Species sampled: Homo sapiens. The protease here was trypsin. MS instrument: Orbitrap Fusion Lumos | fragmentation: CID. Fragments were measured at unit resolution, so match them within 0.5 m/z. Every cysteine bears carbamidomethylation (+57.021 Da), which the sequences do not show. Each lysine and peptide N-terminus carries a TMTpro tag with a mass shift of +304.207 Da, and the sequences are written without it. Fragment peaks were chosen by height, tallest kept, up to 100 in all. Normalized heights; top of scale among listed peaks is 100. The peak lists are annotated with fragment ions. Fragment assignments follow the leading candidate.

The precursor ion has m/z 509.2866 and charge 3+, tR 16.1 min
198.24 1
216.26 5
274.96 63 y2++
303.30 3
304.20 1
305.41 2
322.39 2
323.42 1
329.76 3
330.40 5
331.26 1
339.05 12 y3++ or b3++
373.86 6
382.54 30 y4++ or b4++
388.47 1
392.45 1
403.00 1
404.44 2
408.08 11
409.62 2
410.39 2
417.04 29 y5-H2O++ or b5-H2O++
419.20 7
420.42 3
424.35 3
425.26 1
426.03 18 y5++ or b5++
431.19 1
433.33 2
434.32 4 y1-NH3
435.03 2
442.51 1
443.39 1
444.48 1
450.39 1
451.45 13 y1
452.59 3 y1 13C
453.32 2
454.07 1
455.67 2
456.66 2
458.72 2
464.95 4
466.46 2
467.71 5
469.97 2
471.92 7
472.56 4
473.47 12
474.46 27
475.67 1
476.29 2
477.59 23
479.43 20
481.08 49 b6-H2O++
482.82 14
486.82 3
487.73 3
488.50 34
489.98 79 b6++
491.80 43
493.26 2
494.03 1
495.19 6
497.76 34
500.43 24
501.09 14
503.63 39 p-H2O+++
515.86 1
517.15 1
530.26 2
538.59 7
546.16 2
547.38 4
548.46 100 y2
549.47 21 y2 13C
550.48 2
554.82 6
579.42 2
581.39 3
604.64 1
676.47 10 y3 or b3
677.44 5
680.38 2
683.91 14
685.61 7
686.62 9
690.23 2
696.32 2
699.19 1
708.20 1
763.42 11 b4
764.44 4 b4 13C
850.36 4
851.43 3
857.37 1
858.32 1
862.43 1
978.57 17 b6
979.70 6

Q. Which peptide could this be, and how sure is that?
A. QNESSQPK
P(correct): 99%